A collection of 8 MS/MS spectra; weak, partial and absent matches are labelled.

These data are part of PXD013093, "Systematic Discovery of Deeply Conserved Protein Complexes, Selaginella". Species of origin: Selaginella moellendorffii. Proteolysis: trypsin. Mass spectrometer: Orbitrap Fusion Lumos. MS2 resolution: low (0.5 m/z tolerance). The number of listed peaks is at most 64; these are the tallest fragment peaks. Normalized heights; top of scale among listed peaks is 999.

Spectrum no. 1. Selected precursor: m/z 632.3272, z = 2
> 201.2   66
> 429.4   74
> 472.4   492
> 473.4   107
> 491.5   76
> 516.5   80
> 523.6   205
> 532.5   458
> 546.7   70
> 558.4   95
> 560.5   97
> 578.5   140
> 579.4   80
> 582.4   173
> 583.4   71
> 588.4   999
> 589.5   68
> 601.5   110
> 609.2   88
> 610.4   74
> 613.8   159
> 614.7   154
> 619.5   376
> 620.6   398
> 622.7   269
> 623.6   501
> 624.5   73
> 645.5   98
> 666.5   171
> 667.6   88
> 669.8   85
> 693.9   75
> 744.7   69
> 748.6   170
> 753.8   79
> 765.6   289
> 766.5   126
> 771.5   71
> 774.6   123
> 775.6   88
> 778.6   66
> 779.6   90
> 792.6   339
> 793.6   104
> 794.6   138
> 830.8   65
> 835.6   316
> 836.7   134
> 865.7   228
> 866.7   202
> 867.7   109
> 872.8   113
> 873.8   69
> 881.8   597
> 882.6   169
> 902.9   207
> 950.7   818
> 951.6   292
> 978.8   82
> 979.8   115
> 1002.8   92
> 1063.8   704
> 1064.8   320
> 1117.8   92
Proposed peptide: SLIDSEFPLDK 0.99
Assigned peaks:
> 201.2   66 <b2>
> 429.4   74 <b4>
> 472.4   492 <y4>
> 473.4   107 <y4 isotope>
> 491.5   76 <n/a>
> 516.5   80 <b5>
> 523.6   205 <n/a>
> 532.5   458 <y9++>
> 546.7   70 <n/a>
> 558.4   95 <n/a>
> 560.5   97 <n/a>
> 578.5   140 <n/a>
> 579.4   80 <n/a>
> 582.4   173 <n/a>
> 583.4   71 <n/a>
> 588.4   999 <n/a>
> 589.5   68 <n/a>
> 601.5   110 <y5-H2O>
> 609.2   88 <n/a>
> 610.4   74 <n/a>
> 613.8   159 <n/a>
> 614.7   154 <n/a>
> 619.5   376 <y5>
> 620.6   398 <n/a>
> 622.7   269 <n/a>
> 623.6   501 <parent-H2O++>
> 624.5   73 <n/a>
> 645.5   98 <b6>
> 666.5   171 <n/a>
> 667.6   88 <n/a>
> 669.8   85 <n/a>
> 693.9   75 <n/a>
> 744.7   69 <n/a>
> 748.6   170 <y6>
> 753.8   79 <n/a>
> 765.6   289 <n/a>
> 766.5   126 <n/a>
> 771.5   71 <n/a>
> 774.6   123 <b7-H2O>
> 775.6   88 <n/a>
> 778.6   66 <n/a>
> 779.6   90 <n/a>
> 792.6   339 <b7>
> 793.6   104 <b7 isotope>
> 794.6   138 <n/a>
> 830.8   65 <n/a>
> 835.6   316 <y7>
> 836.7   134 <y7 isotope>
> 865.7   228 <n/a>
> 866.7   202 <n/a>
> 867.7   109 <n/a>
> 872.8   113 <n/a>
> 873.8   69 <n/a>
> 881.8   597 <n/a>
> 882.6   169 <n/a>
> 902.9   207 <n/a>
> 950.7   818 <y8>
> 951.6   292 <y8 isotope>
> 978.8   82 <n/a>
> 979.8   115 <n/a>
> 1002.8   92 <b9>
> 1063.8   704 <y9>
> 1064.8   320 <y9 isotope>
> 1117.8   92 <b10>

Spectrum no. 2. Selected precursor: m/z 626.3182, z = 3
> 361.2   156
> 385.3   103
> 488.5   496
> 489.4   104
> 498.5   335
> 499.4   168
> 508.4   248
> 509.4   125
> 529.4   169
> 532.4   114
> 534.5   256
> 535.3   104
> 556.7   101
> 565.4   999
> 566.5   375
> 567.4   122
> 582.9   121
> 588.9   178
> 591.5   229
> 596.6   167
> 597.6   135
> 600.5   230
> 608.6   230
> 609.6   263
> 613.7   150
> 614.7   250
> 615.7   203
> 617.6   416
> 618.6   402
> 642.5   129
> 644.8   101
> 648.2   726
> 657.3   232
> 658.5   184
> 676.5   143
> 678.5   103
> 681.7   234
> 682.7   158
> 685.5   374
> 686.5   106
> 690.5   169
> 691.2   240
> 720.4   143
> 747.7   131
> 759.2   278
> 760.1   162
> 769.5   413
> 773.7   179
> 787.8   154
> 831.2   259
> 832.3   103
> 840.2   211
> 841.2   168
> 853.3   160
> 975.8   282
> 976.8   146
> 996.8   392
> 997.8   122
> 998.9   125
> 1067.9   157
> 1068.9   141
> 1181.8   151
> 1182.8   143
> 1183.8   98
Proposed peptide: VVDALGSAIDGGGSLGFGER 0.99
Assigned peaks:
> 361.2   156 <y3>
> 385.3   103 <b4>
> 488.5   496 <n/a>
> 489.4   104 <n/a>
> 498.5   335 <b5>
> 499.4   168 <n/a>
> 508.4   248 <y4>
> 509.4   125 <n/a>
> 529.4   169 <n/a>
> 532.4   114 <n/a>
> 534.5   256 <n/a>
> 535.3   104 <n/a>
> 556.7   101 <n/a>
> 565.4   999 <y5>
> 566.5   375 <y5 isotope>
> 567.4   122 <n/a>
> 582.9   121 <y12++>
> 588.9   178 <n/a>
> 591.5   229 <n/a>
> 596.6   167 <n/a>
> 597.6   135 <n/a>
> 600.5   230 <b14++>
> 608.6   230 <n/a>
> 609.6   263 <n/a>
> 613.7   150 <n/a>
> 614.7   250 <n/a>
> 615.7   203 <n/a>
> 617.6   416 <n/a>
> 618.6   402 <n/a>
> 642.5   129 <b7>
> 644.8   101 <n/a>
> 648.2   726 <b15-H2O++>
> 657.3   232 <n/a>
> 658.5   184 <n/a>
> 676.5   143 <n/a>
> 678.5   103 <y6>
> 681.7   234 <n/a>
> 682.7   158 <n/a>
> 685.5   374 <b16++>
> 686.5   106 <n/a>
> 690.5   169 <y15++>
> 691.2   240 <n/a>
> 720.4   143 <n/a>
> 747.7   131 <n/a>
> 759.2   278 <b17++>
> 760.1   162 <n/a>
> 769.5   413 <n/a>
> 773.7   179 <n/a>
> 787.8   154 <b18++>
> 831.2   259 <n/a>
> 832.3   103 <n/a>
> 840.2   211 <y18++>
> 841.2   168 <n/a>
> 853.3   160 <n/a>
> 975.8   282 <n/a>
> 976.8   146 <n/a>
> 996.8   392 <n/a>
> 997.8   122 <n/a>
> 998.9   125 <n/a>
> 1067.9   157 <n/a>
> 1068.9   141 <n/a>
> 1181.8   151 <n/a>
> 1182.8   143 <n/a>
> 1183.8   98 <n/a>

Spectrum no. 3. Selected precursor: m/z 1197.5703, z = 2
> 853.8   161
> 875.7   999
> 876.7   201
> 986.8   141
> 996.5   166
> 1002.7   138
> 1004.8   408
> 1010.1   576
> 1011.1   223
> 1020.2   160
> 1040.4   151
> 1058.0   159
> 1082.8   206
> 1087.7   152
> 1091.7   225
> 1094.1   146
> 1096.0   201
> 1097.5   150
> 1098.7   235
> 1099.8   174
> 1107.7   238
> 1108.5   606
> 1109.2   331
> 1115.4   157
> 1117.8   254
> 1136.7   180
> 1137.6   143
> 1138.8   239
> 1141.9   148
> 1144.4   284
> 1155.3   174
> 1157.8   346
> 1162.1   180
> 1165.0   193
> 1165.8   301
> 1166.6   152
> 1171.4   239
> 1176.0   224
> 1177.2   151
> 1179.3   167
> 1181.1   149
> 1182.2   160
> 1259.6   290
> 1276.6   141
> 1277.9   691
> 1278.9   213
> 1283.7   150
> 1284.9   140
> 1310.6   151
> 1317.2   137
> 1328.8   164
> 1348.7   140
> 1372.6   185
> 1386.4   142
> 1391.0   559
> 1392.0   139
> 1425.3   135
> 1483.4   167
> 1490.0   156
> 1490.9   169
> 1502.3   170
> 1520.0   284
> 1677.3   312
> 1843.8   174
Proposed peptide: ELLYEGEAVIADSEPGSSGSDLR 0.90
Assigned peaks:
> 853.8   161 <n/a>
> 875.7   999 <y9>
> 876.7   201 <y9 isotope>
> 986.8   141 <b9-H2O>
> 996.5   166 <n/a>
> 1002.7   138 <n/a>
> 1004.8   408 <b9 or y10>
> 1010.1   576 <n/a>
> 1011.1   223 <n/a>
> 1020.2   160 <y20++>
> 1040.4   151 <n/a>
> 1058.0   159 <n/a>
> 1082.8   206 <n/a>
> 1087.7   152 <n/a>
> 1091.7   225 <y11>
> 1094.1   146 <n/a>
> 1096.0   201 <n/a>
> 1097.5   150 <n/a>
> 1098.7   235 <n/a>
> 1099.8   174 <n/a>
> 1107.7   238 <n/a>
> 1108.5   606 <n/a>
> 1109.2   331 <n/a>
> 1115.4   157 <n/a>
> 1117.8   254 <b10>
> 1136.7   180 <n/a>
> 1137.6   143 <n/a>
> 1138.8   239 <n/a>
> 1141.9   148 <n/a>
> 1144.4   284 <n/a>
> 1155.3   174 <n/a>
> 1157.8   346 <n/a>
> 1162.1   180 <n/a>
> 1165.0   193 <n/a>
> 1165.8   301 <n/a>
> 1166.6   152 <n/a>
> 1171.4   239 <n/a>
> 1176.0   224 <n/a>
> 1177.2   151 <n/a>
> 1179.3   167 <n/a>
> 1181.1   149 <n/a>
> 1182.2   160 <n/a>
> 1259.6   290 <n/a>
> 1276.6   141 <n/a>
> 1277.9   691 <y13>
> 1278.9   213 <y13 isotope>
> 1283.7   150 <n/a>
> 1284.9   140 <n/a>
> 1310.6   151 <n/a>
> 1317.2   137 <n/a>
> 1328.8   164 <n/a>
> 1348.7   140 <n/a>
> 1372.6   185 <n/a>
> 1386.4   142 <n/a>
> 1391.0   559 <y14 or b13>
> 1392.0   139 <n/a>
> 1425.3   135 <n/a>
> 1483.4   167 <n/a>
> 1490.0   156 <y15>
> 1490.9   169 <y15 isotope>
> 1502.3   170 <n/a>
> 1520.0   284 <b14>
> 1677.3   312 <n/a>
> 1843.8   174 <n/a>

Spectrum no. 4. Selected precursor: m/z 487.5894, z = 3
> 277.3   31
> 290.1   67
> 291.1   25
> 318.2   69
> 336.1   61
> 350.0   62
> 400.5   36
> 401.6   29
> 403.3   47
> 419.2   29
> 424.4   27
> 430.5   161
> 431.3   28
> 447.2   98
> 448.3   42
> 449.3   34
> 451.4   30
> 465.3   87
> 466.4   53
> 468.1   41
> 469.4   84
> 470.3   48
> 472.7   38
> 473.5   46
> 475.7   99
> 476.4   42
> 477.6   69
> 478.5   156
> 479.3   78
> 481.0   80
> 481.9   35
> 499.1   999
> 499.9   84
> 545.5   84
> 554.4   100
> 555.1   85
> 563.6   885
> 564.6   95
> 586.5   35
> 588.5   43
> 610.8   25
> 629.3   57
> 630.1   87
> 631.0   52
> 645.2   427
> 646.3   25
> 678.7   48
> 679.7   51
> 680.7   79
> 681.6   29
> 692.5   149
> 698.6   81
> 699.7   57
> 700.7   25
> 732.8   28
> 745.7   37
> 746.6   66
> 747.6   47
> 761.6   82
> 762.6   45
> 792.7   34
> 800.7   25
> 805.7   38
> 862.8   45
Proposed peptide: DGYEPVTIWKPR 0.99
Assigned peaks:
> 277.3   31 <n/a>
> 290.1   67 <n/a>
> 291.1   25 <n/a>
> 318.2   69 <n/a>
> 336.1   61 <b3>
> 350.0   62 <n/a>
> 400.5   36 <n/a>
> 401.6   29 <n/a>
> 403.3   47 <n/a>
> 419.2   29 <n/a>
> 424.4   27 <n/a>
> 430.5   161 <y10+++>
> 431.3   28 <n/a>
> 447.2   98 <b4-H2O>
> 448.3   42 <n/a>
> 449.3   34 <n/a>
> 451.4   30 <n/a>
> 465.3   87 <b4>
> 466.4   53 <n/a>
> 468.1   41 <n/a>
> 469.4   84 <n/a>
> 470.3   48 <n/a>
> 472.7   38 <n/a>
> 473.5   46 <n/a>
> 475.7   99 <n/a>
> 476.4   42 <n/a>
> 477.6   69 <n/a>
> 478.5   156 <n/a>
> 479.3   78 <n/a>
> 481.0   80 <n/a>
> 481.9   35 <n/a>
> 499.1   999 <y8++>
> 499.9   84 <n/a>
> 545.5   84 <n/a>
> 554.4   100 <y9-H2O++>
> 555.1   85 <n/a>
> 563.6   885 <y9++>
> 564.6   95 <n/a>
> 586.5   35 <n/a>
> 588.5   43 <n/a>
> 610.8   25 <n/a>
> 629.3   57 <n/a>
> 630.1   87 <n/a>
> 631.0   52 <n/a>
> 645.2   427 <y10++>
> 646.3   25 <n/a>
> 678.7   48 <n/a>
> 679.7   51 <n/a>
> 680.7   79 <n/a>
> 681.6   29 <n/a>
> 692.5   149 <n/a>
> 698.6   81 <n/a>
> 699.7   57 <n/a>
> 700.7   25 <n/a>
> 732.8   28 <n/a>
> 745.7   37 <n/a>
> 746.6   66 <n/a>
> 747.6   47 <n/a>
> 761.6   82 <n/a>
> 762.6   45 <n/a>
> 792.7   34 <n/a>
> 800.7   25 <n/a>
> 805.7   38 <n/a>
> 862.8   45 <n/a>

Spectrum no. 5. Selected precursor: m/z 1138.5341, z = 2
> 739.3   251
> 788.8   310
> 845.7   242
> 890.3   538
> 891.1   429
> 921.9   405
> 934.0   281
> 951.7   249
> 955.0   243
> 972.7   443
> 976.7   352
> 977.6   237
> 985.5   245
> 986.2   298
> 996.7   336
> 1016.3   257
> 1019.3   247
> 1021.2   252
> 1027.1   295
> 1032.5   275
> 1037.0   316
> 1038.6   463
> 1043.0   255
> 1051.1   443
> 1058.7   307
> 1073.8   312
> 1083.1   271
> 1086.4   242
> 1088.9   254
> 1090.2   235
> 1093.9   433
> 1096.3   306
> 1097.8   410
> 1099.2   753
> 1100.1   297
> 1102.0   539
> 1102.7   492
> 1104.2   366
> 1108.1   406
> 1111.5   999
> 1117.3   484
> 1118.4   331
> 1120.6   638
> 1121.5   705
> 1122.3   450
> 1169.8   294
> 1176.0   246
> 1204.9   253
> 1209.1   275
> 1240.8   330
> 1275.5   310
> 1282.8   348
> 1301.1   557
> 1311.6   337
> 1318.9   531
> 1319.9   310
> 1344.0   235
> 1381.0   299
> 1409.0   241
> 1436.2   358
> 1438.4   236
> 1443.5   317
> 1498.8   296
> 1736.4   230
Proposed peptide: DLEDVTATLNDLNEQGAEGSGK 0.60; or anything else 0.40
Assigned peaks:
> 739.3   251 <n/a>
> 788.8   310 <n/a>
> 845.7   242 <b8>
> 890.3   538 <n/a>
> 891.1   429 <n/a>
> 921.9   405 <n/a>
> 934.0   281 <n/a>
> 951.7   249 <n/a>
> 955.0   243 <n/a>
> 972.7   443 <n/a>
> 976.7   352 <y10>
> 977.6   237 <y10 isotope>
> 985.5   245 <n/a>
> 986.2   298 <n/a>
> 996.7   336 <n/a>
> 1016.3   257 <n/a>
> 1019.3   247 <n/a>
> 1021.2   252 <n/a>
> 1027.1   295 <n/a>
> 1032.5   275 <n/a>
> 1037.0   316 <n/a>
> 1038.6   463 <n/a>
> 1043.0   255 <n/a>
> 1051.1   443 <n/a>
> 1058.7   307 <n/a>
> 1073.8   312 <n/a>
> 1083.1   271 <n/a>
> 1086.4   242 <n/a>
> 1088.9   254 <n/a>
> 1090.2   235 <n/a>
> 1093.9   433 <n/a>
> 1096.3   306 <n/a>
> 1097.8   410 <n/a>
> 1099.2   753 <n/a>
> 1100.1   297 <n/a>
> 1102.0   539 <n/a>
> 1102.7   492 <n/a>
> 1104.2   366 <n/a>
> 1108.1   406 <n/a>
> 1111.5   999 <n/a>
> 1117.3   484 <n/a>
> 1118.4   331 <n/a>
> 1120.6   638 <n/a>
> 1121.5   705 <n/a>
> 1122.3   450 <n/a>
> 1169.8   294 <b11-H2O>
> 1176.0   246 <n/a>
> 1204.9   253 <y12>
> 1209.1   275 <n/a>
> 1240.8   330 <n/a>
> 1275.5   310 <n/a>
> 1282.8   348 <n/a>
> 1301.1   557 <n/a>
> 1311.6   337 <n/a>
> 1318.9   531 <y13>
> 1319.9   310 <y13 isotope>
> 1344.0   235 <n/a>
> 1381.0   299 <n/a>
> 1409.0   241 <n/a>
> 1436.2   358 <n/a>
> 1438.4   236 <n/a>
> 1443.5   317 <n/a>
> 1498.8   296 <n/a>
> 1736.4   230 <n/a>

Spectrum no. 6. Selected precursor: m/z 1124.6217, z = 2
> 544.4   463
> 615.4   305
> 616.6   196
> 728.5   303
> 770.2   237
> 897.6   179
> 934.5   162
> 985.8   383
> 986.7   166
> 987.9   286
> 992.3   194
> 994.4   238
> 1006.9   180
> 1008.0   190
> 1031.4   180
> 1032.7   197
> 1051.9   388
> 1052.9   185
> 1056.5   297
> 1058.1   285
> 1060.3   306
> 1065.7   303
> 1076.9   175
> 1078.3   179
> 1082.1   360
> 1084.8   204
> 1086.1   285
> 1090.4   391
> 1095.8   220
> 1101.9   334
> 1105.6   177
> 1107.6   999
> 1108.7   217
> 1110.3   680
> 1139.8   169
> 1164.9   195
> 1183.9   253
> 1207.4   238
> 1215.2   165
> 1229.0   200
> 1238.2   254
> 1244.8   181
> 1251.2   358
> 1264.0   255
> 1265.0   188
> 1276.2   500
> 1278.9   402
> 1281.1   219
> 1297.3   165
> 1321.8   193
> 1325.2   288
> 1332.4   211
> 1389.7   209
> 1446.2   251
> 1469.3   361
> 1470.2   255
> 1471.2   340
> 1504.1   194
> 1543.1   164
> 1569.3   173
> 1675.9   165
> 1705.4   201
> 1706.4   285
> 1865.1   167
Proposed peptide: VGLNPAEVGDIVVGTVLAPGSQR 0.90
Assigned peaks:
> 544.4   463 <y5>
> 615.4   305 <y6>
> 616.6   196 <n/a>
> 728.5   303 <y7>
> 770.2   237 <n/a>
> 897.6   179 <n/a>
> 934.5   162 <b10-H2O>
> 985.8   383 <y10>
> 986.7   166 <y10 isotope>
> 987.9   286 <n/a>
> 992.3   194 <n/a>
> 994.4   238 <n/a>
> 1006.9   180 <n/a>
> 1008.0   190 <n/a>
> 1031.4   180 <n/a>
> 1032.7   197 <n/a>
> 1051.9   388 <n/a>
> 1052.9   185 <n/a>
> 1056.5   297 <n/a>
> 1058.1   285 <n/a>
> 1060.3   306 <n/a>
> 1065.7   303 <b11>
> 1076.9   175 <n/a>
> 1078.3   179 <n/a>
> 1082.1   360 <n/a>
> 1084.8   204 <y11>
> 1086.1   285 <n/a>
> 1090.4   391 <n/a>
> 1095.8   220 <n/a>
> 1101.9   334 <n/a>
> 1105.6   177 <n/a>
> 1107.6   999 <n/a>
> 1108.7   217 <n/a>
> 1110.3   680 <n/a>
> 1139.8   169 <n/a>
> 1164.9   195 <b12>
> 1183.9   253 <y12>
> 1207.4   238 <n/a>
> 1215.2   165 <n/a>
> 1229.0   200 <n/a>
> 1238.2   254 <n/a>
> 1244.8   181 <n/a>
> 1251.2   358 <n/a>
> 1264.0   255 <b13>
> 1265.0   188 <b13 isotope>
> 1276.2   500 <n/a>
> 1278.9   402 <n/a>
> 1281.1   219 <n/a>
> 1297.3   165 <n/a>
> 1321.8   193 <n/a>
> 1325.2   288 <n/a>
> 1332.4   211 <n/a>
> 1389.7   209 <n/a>
> 1446.2   251 <n/a>
> 1469.3   361 <y15>
> 1470.2   255 <y15 isotope>
> 1471.2   340 <n/a>
> 1504.1   194 <n/a>
> 1543.1   164 <n/a>
> 1569.3   173 <n/a>
> 1675.9   165 <n/a>
> 1705.4   201 <n/a>
> 1706.4   285 <n/a>
> 1865.1   167 <y19>

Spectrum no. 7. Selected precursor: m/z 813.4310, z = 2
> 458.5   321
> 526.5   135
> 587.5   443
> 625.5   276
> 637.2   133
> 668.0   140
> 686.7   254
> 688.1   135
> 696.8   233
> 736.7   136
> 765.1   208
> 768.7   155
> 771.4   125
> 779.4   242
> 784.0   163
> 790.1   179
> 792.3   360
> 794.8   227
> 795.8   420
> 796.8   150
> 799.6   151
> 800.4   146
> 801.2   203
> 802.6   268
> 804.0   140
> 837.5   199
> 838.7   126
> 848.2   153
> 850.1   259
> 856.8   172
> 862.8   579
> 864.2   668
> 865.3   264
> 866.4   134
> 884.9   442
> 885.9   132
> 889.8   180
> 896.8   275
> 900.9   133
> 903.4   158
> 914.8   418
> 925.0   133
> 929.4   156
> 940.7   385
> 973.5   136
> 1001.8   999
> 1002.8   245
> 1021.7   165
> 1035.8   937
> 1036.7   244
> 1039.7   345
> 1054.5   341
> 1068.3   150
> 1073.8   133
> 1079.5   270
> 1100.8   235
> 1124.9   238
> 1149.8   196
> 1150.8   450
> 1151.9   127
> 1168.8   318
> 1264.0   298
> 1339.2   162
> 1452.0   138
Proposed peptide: SFQYVSDLVEGLIR 0.99
Assigned peaks:
> 458.5   321 <y4>
> 526.5   135 <b4>
> 587.5   443 <y5>
> 625.5   276 <b5>
> 637.2   133 <n/a>
> 668.0   140 <n/a>
> 686.7   254 <y6>
> 688.1   135 <n/a>
> 696.8   233 <y12++>
> 736.7   136 <n/a>
> 765.1   208 <n/a>
> 768.7   155 <n/a>
> 771.4   125 <n/a>
> 779.4   242 <n/a>
> 784.0   163 <n/a>
> 790.1   179 <n/a>
> 792.3   360 <n/a>
> 794.8   227 <n/a>
> 795.8   420 <n/a>
> 796.8   150 <n/a>
> 799.6   151 <y7>
> 800.4   146 <n/a>
> 801.2   203 <n/a>
> 802.6   268 <n/a>
> 804.0   140 <n/a>
> 837.5   199 <n/a>
> 838.7   126 <n/a>
> 848.2   153 <n/a>
> 850.1   259 <n/a>
> 856.8   172 <n/a>
> 862.8   579 <n/a>
> 864.2   668 <n/a>
> 865.3   264 <n/a>
> 866.4   134 <n/a>
> 884.9   442 <n/a>
> 885.9   132 <n/a>
> 889.8   180 <n/a>
> 896.8   275 <n/a>
> 900.9   133 <n/a>
> 903.4   158 <n/a>
> 914.8   418 <y8>
> 925.0   133 <n/a>
> 929.4   156 <n/a>
> 940.7   385 <b8>
> 973.5   136 <n/a>
> 1001.8   999 <y9>
> 1002.8   245 <y9 isotope>
> 1021.7   165 <b9-H2O>
> 1035.8   937 <n/a>
> 1036.7   244 <n/a>
> 1039.7   345 <b9>
> 1054.5   341 <n/a>
> 1068.3   150 <n/a>
> 1073.8   133 <n/a>
> 1079.5   270 <n/a>
> 1100.8   235 <y10>
> 1124.9   238 <n/a>
> 1149.8   196 <n/a>
> 1150.8   450 <b10-H2O>
> 1151.9   127 <b10-H2O isotope>
> 1168.8   318 <b10>
> 1264.0   298 <y11>
> 1339.2   162 <n/a>
> 1452.0   138 <b13>

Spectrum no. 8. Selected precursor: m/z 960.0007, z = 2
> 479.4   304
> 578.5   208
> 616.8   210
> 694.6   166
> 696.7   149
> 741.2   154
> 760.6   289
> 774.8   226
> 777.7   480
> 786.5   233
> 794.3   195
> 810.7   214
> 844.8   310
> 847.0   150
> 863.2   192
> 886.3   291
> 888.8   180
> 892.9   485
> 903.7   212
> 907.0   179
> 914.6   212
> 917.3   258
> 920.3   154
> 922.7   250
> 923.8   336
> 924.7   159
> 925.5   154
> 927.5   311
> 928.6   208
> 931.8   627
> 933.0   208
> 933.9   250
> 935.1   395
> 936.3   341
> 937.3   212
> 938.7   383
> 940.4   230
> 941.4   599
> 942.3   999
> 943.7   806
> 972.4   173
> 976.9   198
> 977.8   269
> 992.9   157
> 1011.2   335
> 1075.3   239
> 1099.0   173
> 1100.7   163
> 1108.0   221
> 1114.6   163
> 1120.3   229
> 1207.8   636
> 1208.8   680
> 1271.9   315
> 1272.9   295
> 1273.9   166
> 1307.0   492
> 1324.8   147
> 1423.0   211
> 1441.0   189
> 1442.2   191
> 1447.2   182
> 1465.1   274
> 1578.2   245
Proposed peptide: VNQIGTVTESIQAVNM[Oxidation]AK 0.90
Assigned peaks:
> 479.4   304 <y4>
> 578.5   208 <y5>
> 616.8   210 <n/a>
> 694.6   166 <b7-H2O>
> 696.7   149 <n/a>
> 741.2   154 <n/a>
> 760.6   289 <y7-NH3>
> 774.8   226 <n/a>
> 777.7   480 <y7>
> 786.5   233 <n/a>
> 794.3   195 <n/a>
> 810.7   214 <n/a>
> 844.8   310 <n/a>
> 847.0   150 <n/a>
> 863.2   192 <n/a>
> 886.3   291 <n/a>
> 888.8   180 <n/a>
> 892.9   485 <n/a>
> 903.7   212 <n/a>
> 907.0   179 <n/a>
> 914.6   212 <n/a>
> 917.3   258 <n/a>
> 920.3   154 <n/a>
> 922.7   250 <n/a>
> 923.8   336 <n/a>
> 924.7   159 <n/a>
> 925.5   154 <n/a>
> 927.5   311 <n/a>
> 928.6   208 <n/a>
> 931.8   627 <n/a>
> 933.0   208 <n/a>
> 933.9   250 <n/a>
> 935.1   395 <n/a>
> 936.3   341 <n/a>
> 937.3   212 <n/a>
> 938.7   383 <n/a>
> 940.4   230 <n/a>
> 941.4   599 <n/a>
> 942.3   999 <n/a>
> 943.7   806 <n/a>
> 972.4   173 <n/a>
> 976.9   198 <n/a>
> 977.8   269 <y9>
> 992.9   157 <n/a>
> 1011.2   335 <n/a>
> 1075.3   239 <n/a>
> 1099.0   173 <n/a>
> 1100.7   163 <n/a>
> 1108.0   221 <n/a>
> 1114.6   163 <n/a>
> 1120.3   229 <n/a>
> 1207.8   636 <y11>
> 1208.8   680 <n/a>
> 1271.9   315 <n/a>
> 1272.9   295 <n/a>
> 1273.9   166 <n/a>
> 1307.0   492 <y12>
> 1324.8   147 <n/a>
> 1423.0   211 <b14-H2O>
> 1441.0   189 <b14>
> 1442.2   191 <b14 isotope>
> 1447.2   182 <n/a>
> 1465.1   274 <y14>
> 1578.2   245 <y15>